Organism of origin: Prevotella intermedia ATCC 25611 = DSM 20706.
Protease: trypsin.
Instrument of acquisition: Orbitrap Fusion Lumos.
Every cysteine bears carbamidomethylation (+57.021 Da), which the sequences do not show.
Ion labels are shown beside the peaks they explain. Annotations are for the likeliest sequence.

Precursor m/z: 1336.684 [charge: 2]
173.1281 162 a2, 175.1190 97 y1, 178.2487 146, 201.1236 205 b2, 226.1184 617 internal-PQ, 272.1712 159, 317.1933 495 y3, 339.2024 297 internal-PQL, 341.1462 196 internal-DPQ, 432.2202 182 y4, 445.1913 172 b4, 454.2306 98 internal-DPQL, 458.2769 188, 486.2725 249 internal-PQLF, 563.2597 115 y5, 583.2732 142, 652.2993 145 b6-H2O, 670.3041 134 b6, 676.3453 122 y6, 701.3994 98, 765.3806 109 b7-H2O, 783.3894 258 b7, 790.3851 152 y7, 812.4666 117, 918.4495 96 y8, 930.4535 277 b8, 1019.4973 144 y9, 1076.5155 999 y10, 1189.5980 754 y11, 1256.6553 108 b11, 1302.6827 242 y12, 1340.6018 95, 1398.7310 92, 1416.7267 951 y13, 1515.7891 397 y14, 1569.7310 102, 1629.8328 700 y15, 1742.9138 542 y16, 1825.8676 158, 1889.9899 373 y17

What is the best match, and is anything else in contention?
SIEDPQLFLNVNILGTQNLMDAAR (99%)

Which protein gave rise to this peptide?
dTDP-glucose 4,6-dehydratase (rfbB, A0A2D3LK01), residues 94 to 117; the same sequence is also encoded elsewhere (other genes: 2).

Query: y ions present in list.
y1, y3, y4, y5, y6, y7, y8, y9, y10, y11, y12, y13, y14, y15, y16 and y17.

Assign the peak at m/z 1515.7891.
The peak at m/z 1515.7891 belongs to y14, i.e. the last 14 residues (VNILGTQNLMDAAR), charge 1+.